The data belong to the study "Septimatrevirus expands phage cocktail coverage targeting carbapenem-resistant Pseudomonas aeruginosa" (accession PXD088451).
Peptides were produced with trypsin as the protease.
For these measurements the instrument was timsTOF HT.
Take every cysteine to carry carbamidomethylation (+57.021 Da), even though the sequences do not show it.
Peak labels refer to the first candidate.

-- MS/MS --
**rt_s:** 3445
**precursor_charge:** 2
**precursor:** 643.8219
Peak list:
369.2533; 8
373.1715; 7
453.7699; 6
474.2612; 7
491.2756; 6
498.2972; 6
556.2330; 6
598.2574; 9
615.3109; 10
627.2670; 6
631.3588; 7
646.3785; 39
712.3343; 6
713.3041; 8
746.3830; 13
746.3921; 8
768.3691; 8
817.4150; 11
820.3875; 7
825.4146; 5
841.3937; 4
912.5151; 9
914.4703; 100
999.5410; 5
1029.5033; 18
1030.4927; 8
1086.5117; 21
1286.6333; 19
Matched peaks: 631.3588 is y6, 746.3830 is y7, 817.4150 is y8, 914.4703 is y9, 1029.5033 is y10, 1086.5117 is y11, 373.1715 is b4, 1286.6333 is precursor, 598.2574 is int(PADAGW)
Assignment: SLGDPADAGWAVK
How sure: 99%
Mods: none; Monoisotopic mass: 1285.6303 Da; Share of listed intensity explained: 55%; Bond coverage: 6 of 12; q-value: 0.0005; Measured neutral mass: 1285.629 Da; Order taken from the database: S1-L2, A8-K13